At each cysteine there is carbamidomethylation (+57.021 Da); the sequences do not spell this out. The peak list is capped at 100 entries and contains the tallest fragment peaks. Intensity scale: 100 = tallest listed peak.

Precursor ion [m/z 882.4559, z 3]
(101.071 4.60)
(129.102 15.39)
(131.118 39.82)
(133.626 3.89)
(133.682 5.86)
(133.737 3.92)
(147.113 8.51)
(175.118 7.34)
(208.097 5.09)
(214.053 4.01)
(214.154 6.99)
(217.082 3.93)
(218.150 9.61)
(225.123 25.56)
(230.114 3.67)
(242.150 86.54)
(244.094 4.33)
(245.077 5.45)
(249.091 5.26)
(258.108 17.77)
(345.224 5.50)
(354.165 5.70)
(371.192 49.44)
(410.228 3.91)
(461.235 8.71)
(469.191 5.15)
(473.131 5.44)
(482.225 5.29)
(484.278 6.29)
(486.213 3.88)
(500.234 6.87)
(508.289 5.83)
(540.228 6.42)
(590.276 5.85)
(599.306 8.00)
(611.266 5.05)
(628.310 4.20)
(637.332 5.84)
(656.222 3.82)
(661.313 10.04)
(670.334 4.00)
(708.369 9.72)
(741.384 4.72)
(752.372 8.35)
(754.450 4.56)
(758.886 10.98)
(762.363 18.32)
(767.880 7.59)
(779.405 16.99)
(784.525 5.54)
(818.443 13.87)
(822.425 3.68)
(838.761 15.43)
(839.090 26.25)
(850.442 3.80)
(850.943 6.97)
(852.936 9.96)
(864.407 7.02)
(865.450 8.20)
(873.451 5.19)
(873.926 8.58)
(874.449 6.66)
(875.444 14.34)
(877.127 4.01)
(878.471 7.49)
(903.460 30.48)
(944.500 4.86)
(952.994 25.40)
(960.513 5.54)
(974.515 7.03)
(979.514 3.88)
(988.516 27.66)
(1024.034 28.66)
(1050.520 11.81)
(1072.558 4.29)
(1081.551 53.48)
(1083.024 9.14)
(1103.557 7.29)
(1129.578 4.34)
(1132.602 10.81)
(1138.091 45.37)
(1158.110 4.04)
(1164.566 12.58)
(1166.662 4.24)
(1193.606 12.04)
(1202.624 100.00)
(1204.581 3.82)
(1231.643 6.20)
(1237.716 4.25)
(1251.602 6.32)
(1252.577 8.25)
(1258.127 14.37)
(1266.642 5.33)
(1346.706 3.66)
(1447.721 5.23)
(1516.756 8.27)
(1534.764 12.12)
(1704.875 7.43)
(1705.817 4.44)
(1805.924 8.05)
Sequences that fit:
1. IQELDAAVTGLSTDKEVLTAENEAK [0.99]
Modified residues: none; Elemental formula: C112H189N29O44; Mass error: +0.6 ppm; Intensity explained: 66%; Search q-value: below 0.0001; Measured neutral mass: 2644.346 Da
Fragment matches: 101.071 -> Q immonium; 129.102 -> y1-H2O; 147.113 -> y1; 214.154 -> a2; 217.082 -> internal TD; 218.150 -> y2; 225.123 -> b2-NH3; 230.114 -> internal QE-CO; 242.150 -> b2; 244.094 -> internal EN; 258.108 -> internal QE; 354.165 -> b3-NH3; 371.192 -> b3; 461.235 -> y4; 484.278 -> b4; 590.276 -> y5; 599.306 -> b5; 661.313 -> y6; 670.334 -> b6; 741.384 -> b7; 758.886 -> y14-H2O++; 762.363 -> y7; 767.880 -> y14++; 822.425 -> b8-H2O; 852.936 -> y16++; 875.444 -> y8; 903.460 -> y17++; 952.994 -> y18++; 974.515 -> y9; 979.514 -> y19-H2O++; 988.516 -> y19++; 1024.034 -> y20++; 1072.558 -> y21-H2O++; 1081.551 -> y21++; 1103.557 -> y10; 1129.578 -> y22-NH3++; 1138.091 -> y22++; 1193.606 -> y23-H2O++; 1202.624 -> y23++; 1231.643 -> y11; 1258.127 -> y24-NH3++; 1266.642 -> y24++; 1447.721 -> y13; 1516.756 -> y14-H2O; 1534.764 -> y14; 1704.875 -> y16; 1805.924 -> y17

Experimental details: The study asks how gut Bacteroides and Parabacteroides hosts adapt to persistent phage infection (crAss-like and other phages), allowing phage and host to coexist. Four phage-host pairs were serially co-cultured with phage, or without phage as controls, for 5 days in FAB medium, with 4 biological replicates each. Cell pellets and culture supernatants were collected at mid-log phase on day 5 for proteomics. The digestion used trypsin. Fragmentation by HCD; spectra measured on Orbitrap Exploris 480.